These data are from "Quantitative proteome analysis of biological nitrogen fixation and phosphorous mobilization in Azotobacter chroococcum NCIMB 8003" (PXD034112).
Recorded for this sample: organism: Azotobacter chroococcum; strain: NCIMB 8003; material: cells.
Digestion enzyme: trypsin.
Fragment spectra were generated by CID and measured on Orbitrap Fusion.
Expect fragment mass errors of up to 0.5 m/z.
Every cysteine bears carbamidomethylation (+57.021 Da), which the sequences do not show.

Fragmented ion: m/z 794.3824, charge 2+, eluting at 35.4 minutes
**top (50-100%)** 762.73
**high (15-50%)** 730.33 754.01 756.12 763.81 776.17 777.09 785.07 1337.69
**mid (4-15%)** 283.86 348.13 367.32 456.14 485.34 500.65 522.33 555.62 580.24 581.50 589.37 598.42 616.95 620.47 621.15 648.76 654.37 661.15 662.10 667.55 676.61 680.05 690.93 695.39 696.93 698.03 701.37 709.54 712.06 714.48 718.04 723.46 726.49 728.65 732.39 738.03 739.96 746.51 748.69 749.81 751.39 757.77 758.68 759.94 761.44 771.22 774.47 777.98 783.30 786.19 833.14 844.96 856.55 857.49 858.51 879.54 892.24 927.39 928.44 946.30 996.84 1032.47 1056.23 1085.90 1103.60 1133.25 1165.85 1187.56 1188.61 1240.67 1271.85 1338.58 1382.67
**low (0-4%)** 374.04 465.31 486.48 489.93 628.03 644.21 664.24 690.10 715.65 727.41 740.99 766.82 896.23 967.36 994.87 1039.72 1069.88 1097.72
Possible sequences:
#1 M(+15.99)AEANKAFSHYRF [90%]
Modified residues: oxidation on M1; Molecular formula: C71H102N20O20S; Precursor error: +12.7 ppm; Share of listed intensity explained: 16%; Observed mass: 1586.750 Da; Order not shown by the fragments: M1-E3, A4-K6, S9-H10, Y11-F13
Peaks accounted for: 485.34 y3, 709.54 y5, 856.55 y6, 927.39 y7, 1240.67 y10, 348.13 b3, 661.15 b6, 732.39 b7, 879.54 b8, 1103.60 b10, 676.61 y11-H2O 2+, 714.48 b7-H2O, 785.07 parent-H2O 2+, 662.10 b6 13C, 715.65 b7-H2O 13C, 857.49 y6 13C